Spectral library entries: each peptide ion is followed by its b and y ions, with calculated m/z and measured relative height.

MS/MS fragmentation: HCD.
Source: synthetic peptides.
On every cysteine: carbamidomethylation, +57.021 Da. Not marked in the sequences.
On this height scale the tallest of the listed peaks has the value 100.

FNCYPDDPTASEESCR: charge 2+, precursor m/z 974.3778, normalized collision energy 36
175.119 5 y1
262.119 28 b2
335.150 2 y2
422.149 25 b3
551.224 8 y4
680.267 5 y5
682.265 2 b5
767.299 11 y6
838.336 6 y7
939.384 3 y8
1036.436 100 y9
1151.463 13 y10
1266.490 5 y11
1363.543 32 y12

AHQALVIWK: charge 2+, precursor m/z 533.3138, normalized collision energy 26
147.113 14 y1
209.103 100 b2
333.192 31 y2
337.162 24 b3
408.199 8 b4
446.276 12 y3
497.795 49 y8++
521.283 11 b5
545.345 7 y4
620.352 23 b6
658.429 8 y5
729.466 35 y6
733.436 27 b7
857.524 89 y7
919.515 7 b8

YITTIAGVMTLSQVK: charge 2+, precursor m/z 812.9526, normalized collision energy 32
147.113 12 y1
246.181 5 y2
277.155 51 b2
374.240 8 y3
378.202 14 b3
479.250 8 b4
573.831 3 y11++
675.404 15 y6
806.444 30 y7
905.512 11 y8
962.534 69 y9
1033.571 100 y10
1146.655 20 y11
1247.703 19 y12
1348.750 28 y13

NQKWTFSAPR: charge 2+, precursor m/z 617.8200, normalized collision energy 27
243.109 42 b2
272.172 8 y2
343.209 8 y3
371.204 12 b3
430.241 12 y4
496.769 35 y8++
557.283 19 b4
560.799 8 y9++
577.309 15 y5
658.331 4 b5
678.357 54 y6
864.436 100 y7
992.531 38 y8

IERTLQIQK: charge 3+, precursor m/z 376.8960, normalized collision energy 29
147.113 31 y1
243.134 3 b2
250.645 4 b4++
275.171 17 y2
307.187 1 b5++
371.216 7 b6++
388.255 16 y3
399.235 6 b3
443.777 20 y7++
500.283 49 b4
508.298 100 y8++
516.314 8 y4
613.367 15 b5
730.446 2 y6
741.425 51 b6

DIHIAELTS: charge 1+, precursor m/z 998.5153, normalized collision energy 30
366.177 100 b3
479.261 39 b4
550.298 24 b5
679.341 41 b6
770.404 5 y7
792.425 14 b7
893.473 6 b8

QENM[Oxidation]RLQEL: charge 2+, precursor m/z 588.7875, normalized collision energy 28
132.102 67 y1
258.108 71 b2
261.145 33 y2
389.203 17 y3
394.690 60 b6++
458.719 34 b7++
502.287 3 y4
519.187 3 b4
523.240 84 b8++
524.758 2 y8++
658.388 41 y5
675.288 12 b5
788.372 48 b6
805.424 24 y6
916.431 57 b7
919.467 100 y7
1045.473 9 b8
1048.509 26 y8

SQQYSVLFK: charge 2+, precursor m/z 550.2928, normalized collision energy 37
147.113 50 y1
216.098 97 b2
294.181 100 y2
344.156 11 b3
407.265 63 y3
506.334 20 y4
593.366 50 y5
756.429 42 y6
884.488 30 y7

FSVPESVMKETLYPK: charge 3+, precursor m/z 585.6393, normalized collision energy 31
147.113 4 y1
235.108 22 b2
244.166 38 y2
407.229 7 y3
505.273 1 y8++
520.313 4 y4
598.323 11 y10++
621.361 3 y5
662.844 6 y11++
711.371 100 y12++
750.403 5 y6
760.905 15 y13++
804.421 8 y14++
878.498 5 y7
1009.539 7 y8
1108.607 2 y9
1195.639 6 y10
1324.682 2 y11
1421.734 2 y12

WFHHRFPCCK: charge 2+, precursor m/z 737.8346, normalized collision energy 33
147.113 17 y1
307.143 21 y2
467.174 13 y3
471.214 40 b3
502.731 26 y7++
564.227 34 y4
571.261 100 y8++
644.795 30 y9++
664.782 13 b9++
711.295 19 y5
764.374 19 b5
867.396 38 y6
911.442 17 b6
1004.455 81 y7
1141.514 28 y8

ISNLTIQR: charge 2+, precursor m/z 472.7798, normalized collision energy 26
175.119 13 y1
201.123 60 b2
303.178 17 y2
315.166 40 b3
315.700 2 y5++
372.722 10 y6++
416.262 31 y3
428.250 11 b4
517.309 100 y4
529.298 3 b5
630.393 30 y5
744.436 68 y6
831.468 76 y7

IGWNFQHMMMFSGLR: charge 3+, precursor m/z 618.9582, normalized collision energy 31
171.113 19 b2
175.119 18 y1
345.224 7 y3
432.257 29 y4
442.214 4 b7++
471.235 3 b4
507.734 3 b8++
555.256 26 y9++
579.325 37 y5
619.286 56 y10++
692.820 25 y11++
710.365 44 y6
749.841 46 y12++
755.825 5 b12++
841.406 59 y7
842.881 23 y13++
871.392 100 y14++
883.421 5 b7
972.446 55 y8
1109.505 53 y9
1237.564 18 y10
1384.632 6 y11

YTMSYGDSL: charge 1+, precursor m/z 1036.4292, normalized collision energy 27
219.134 36 y2
265.118 80 b2
334.161 13 y3
391.182 18 y4
396.159 47 b3
483.191 100 b4
641.278 76 y6
646.254 16 b5
703.276 24 b6
772.318 47 y7
818.303 38 b7
905.335 18 b8